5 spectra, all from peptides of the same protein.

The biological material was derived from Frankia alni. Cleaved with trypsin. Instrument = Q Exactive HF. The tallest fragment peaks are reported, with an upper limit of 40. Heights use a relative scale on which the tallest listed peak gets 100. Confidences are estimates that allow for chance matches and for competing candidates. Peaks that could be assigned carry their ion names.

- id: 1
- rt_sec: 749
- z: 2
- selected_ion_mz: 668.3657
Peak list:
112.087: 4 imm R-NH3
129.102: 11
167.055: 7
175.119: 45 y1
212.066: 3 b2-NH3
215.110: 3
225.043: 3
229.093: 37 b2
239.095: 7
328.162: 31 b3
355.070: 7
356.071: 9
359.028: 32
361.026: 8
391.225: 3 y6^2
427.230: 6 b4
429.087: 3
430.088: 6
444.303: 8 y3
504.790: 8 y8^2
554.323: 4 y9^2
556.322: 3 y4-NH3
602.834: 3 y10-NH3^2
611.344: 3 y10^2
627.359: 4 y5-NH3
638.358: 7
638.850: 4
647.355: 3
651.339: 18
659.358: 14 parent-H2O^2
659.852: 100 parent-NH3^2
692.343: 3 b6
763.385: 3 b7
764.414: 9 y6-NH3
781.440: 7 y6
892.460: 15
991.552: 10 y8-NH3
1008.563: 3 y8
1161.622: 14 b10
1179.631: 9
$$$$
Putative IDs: {"NNVVQHAELRR": "confident, 99%"}

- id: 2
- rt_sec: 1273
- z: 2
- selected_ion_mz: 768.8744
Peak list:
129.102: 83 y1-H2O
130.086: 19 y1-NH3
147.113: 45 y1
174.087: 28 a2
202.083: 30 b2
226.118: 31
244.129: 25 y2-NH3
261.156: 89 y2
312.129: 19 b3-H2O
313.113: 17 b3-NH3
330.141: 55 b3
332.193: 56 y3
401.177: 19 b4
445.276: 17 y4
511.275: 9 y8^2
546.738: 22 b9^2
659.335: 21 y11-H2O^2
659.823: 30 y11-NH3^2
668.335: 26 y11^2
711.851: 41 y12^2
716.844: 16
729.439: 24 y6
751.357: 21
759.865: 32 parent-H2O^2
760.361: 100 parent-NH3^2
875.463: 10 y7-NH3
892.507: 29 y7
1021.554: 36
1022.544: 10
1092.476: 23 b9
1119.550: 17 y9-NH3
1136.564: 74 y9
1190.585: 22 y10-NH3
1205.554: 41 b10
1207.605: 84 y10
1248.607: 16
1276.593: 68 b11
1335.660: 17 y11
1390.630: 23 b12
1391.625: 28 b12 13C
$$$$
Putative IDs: {"NSQADEYRQLANK": "confident, 99%"}

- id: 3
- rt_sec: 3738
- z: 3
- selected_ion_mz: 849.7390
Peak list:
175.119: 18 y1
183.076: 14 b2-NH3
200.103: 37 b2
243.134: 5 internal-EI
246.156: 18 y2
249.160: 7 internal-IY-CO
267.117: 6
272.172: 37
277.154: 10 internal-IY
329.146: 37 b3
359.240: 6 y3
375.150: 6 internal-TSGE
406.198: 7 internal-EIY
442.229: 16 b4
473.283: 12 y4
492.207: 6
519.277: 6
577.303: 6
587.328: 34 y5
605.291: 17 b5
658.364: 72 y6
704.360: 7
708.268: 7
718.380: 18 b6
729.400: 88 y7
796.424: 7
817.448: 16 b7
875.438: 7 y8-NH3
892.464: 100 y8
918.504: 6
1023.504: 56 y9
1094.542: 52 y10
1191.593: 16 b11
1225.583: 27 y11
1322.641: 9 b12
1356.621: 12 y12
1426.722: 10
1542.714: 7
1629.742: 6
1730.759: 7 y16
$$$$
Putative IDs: {"AQEIYIVTSGEMMAMYAANNIAR": "confident, 99%"}

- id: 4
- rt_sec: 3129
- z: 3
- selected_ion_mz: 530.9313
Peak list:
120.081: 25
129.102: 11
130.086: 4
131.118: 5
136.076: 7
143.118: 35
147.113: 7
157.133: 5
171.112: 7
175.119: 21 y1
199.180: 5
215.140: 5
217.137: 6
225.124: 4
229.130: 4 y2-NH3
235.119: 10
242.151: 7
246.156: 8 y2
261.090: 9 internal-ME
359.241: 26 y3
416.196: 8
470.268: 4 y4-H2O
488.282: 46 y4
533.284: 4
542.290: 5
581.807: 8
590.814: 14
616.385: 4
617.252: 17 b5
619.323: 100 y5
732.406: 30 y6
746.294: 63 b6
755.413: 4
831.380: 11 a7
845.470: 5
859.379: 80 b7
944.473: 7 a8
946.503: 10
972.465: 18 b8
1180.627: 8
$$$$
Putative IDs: {"TDREDELIMELAR": "confident, 99%"}

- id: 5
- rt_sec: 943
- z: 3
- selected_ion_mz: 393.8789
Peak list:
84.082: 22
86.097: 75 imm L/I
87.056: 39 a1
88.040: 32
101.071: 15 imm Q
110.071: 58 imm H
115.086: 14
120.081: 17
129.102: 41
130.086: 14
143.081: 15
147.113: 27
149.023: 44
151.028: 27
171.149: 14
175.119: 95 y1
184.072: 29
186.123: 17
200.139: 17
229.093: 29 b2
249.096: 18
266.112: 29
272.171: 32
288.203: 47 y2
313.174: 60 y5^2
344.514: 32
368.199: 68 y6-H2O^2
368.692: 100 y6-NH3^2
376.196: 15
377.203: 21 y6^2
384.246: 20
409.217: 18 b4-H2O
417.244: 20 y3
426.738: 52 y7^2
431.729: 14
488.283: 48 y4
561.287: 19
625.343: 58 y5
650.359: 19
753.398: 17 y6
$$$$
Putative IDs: {"NNVVQHAELR": "confident, 99%"}

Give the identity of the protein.
Nitrogenase iron protein (nifH, Q0RAV4).

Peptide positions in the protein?
AQEIYIVTSGEMMAMYAANNIAR (186-208), TDREDELIMELAR (231-243), NNVVQHAELR (256-265), NNVVQHAELRR (256-266), NSQADEYRQLANK (276-288).

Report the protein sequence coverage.
The protein has 331 residues and they cover 60 of them (18%).